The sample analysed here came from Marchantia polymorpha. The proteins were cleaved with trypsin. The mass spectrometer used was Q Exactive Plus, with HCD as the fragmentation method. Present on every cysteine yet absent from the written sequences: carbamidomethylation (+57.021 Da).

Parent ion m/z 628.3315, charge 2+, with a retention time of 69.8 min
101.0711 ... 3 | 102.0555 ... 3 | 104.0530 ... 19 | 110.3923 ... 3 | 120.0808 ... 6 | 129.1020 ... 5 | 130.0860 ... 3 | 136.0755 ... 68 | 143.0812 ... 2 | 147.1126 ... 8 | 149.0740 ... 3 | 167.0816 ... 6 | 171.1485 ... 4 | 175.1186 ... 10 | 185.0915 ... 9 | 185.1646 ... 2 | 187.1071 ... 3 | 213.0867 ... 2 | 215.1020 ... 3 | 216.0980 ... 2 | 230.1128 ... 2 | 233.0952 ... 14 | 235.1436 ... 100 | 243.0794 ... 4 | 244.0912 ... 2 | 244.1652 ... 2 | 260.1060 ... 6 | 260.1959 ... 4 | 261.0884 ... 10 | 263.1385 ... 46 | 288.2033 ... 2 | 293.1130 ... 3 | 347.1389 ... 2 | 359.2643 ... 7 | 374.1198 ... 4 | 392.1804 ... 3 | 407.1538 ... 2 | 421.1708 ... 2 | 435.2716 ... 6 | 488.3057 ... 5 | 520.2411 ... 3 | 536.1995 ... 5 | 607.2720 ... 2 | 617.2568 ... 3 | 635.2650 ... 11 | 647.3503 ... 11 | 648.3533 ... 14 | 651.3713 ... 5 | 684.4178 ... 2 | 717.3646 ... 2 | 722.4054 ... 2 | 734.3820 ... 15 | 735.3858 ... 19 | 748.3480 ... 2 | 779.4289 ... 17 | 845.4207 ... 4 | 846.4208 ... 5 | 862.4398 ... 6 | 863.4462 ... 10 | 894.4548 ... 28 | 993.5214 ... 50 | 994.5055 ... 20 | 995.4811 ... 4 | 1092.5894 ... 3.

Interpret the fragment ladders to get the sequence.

Precursor m/z 628.3315, charge 2+, neutral mass 1254.648 Da.

y fragments, read from the C-terminus, starting with one water and one proton (19.018):
y1 147.1126: +128.0948 = K
y2 260.1959: +113.0833 = L/I
y3 359.2643: +99.0684 = V
y4 488.3057: +129.0414 = E
y5 651.3713: +163.0656 = Y
y6 722.4054: +71.0341 = A
y7 779.4289: +57.0235 = G
y8 894.4548: +115.0259 = D
y9 993.5214: +99.0666 = V
y10 1092.5894: +99.0680 = V
Difference between MH+ and the last y ion: 163.07 = Y

matched_peptide = YVVDGAYEVIK; calculated_mass = 1254.650 Da. Caveat: nothing in these steps tells L from I.

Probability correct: 0.99
Fragment annotation:
y1: 147.1126
y2: 260.1959
y3: 359.2643
y4: 488.3057
y5: 651.3713
y6: 722.4054
y7: 779.4289
y8: 894.4548
y9: 993.5214
y10: 1092.5894
b2: 263.1385
y1-H2O: 129.1020
y1-NH3: 130.0860
a2: 235.1436
int. VD-CO: 187.1071
int. VD: 215.1020
int. DGA: 244.0912
int. YE: 293.1130
int. YEV: 392.1804
int. DGAY: 407.1538
int. GAYE: 421.1708
imm. E: 102.0555
imm. Y: 136.0755